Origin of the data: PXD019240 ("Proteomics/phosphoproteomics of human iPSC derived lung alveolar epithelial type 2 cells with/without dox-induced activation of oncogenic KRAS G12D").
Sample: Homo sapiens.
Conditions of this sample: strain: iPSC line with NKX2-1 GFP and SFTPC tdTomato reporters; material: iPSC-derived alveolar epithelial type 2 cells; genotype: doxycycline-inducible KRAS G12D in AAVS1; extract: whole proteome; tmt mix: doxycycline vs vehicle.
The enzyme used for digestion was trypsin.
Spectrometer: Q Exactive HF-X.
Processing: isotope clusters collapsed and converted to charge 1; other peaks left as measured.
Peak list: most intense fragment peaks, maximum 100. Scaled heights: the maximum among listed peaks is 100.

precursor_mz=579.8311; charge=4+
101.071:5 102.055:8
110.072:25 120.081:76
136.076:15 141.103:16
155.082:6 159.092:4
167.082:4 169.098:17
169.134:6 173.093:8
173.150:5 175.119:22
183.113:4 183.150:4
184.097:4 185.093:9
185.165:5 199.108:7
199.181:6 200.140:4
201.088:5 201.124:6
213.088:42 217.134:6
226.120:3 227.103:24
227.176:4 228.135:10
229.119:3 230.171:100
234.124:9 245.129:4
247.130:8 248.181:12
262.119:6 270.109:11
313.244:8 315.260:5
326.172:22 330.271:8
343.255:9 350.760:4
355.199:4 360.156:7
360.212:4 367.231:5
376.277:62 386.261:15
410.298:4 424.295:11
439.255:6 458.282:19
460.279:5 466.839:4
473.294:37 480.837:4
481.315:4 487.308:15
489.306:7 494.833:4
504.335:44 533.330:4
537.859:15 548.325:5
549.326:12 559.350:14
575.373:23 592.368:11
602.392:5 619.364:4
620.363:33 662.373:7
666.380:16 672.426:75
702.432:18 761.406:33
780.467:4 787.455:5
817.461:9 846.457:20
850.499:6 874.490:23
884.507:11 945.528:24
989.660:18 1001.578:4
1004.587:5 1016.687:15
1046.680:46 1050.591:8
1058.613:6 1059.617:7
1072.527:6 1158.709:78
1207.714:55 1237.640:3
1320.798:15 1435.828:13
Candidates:
* DK(+229.16)FPEVIINFPDPAQK(+229.16), probability 0.99
Modified residues: a TMT 6/10/11-plex tag on K2 and a TMT 6/10/11-plex tag on K16; Intensity explained: 42%; Protein match: Vigilin (HDLBP, Q00341); Position in protein: 535-550; Taxon: Homo sapiens; Neutral mass: 2315.295 Da; Residues whose order the peaks leave open: D1-K2, P4-E5, I8-F10
Peaks accounted for:
101.07	Q immonium
102.06	E immonium
120.08	F immonium
230.17	cleaved tag
326.17	int PEV
360.16	int FPD
376.28	y1
439.26	int PEVI
473.29	b2
487.31	y2-NH3
504.34	y2
575.37	y3
592.37	a3
602.39	int K(+229.16)FP
620.36	b3
666.38	int PEVIIN
672.43	y4
787.46	y5
846.46	b5
884.51	y6
945.53	b6
1058.61	b7
1059.62	b7+i